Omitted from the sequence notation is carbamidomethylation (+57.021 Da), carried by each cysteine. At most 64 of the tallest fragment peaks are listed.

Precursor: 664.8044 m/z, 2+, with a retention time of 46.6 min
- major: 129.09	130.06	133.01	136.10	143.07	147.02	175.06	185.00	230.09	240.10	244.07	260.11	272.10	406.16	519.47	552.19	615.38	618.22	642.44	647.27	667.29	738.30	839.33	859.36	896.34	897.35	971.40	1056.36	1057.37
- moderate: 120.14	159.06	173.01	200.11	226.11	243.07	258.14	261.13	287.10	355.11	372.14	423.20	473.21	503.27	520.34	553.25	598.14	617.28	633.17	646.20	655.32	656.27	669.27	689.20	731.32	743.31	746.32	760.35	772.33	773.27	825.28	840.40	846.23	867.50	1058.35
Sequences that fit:
1. (-17.03)-QQDQDLDEINK [90%]
Modified residues: cyclisation to pyroglutamate on the N-terminus; Monoisotopic mass: 1327.5892 Da; Precursor error: +3.8 ppm; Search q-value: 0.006; Protein match: EF-hand domain-containing protein (A0A913Y813); Residues: 17-27; Protein's organism: Exaiptasia diaphana; Observed mass: 1327.594 Da
Peaks accounted for: 129.09 = y1-H2O, 147.02 = y1, 240.10 = b2, 243.07 = y2-H2O, 355.11 = b3, 503.27 = y4, 598.14 = b5, 618.22 = y5, 731.32 = y6, 846.23 = y7

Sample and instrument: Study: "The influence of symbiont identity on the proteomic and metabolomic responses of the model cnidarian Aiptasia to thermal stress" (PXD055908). organism=Exaiptasia diaphana. Sample details: material: host tissue fraction (symbionts removed). The protein sample was treated with trypsin for digestion. Recorded with HCD fragmentation (instrument: Orbitrap Fusion Lumos). MS2 resolution: low (0.5 m/z tolerance).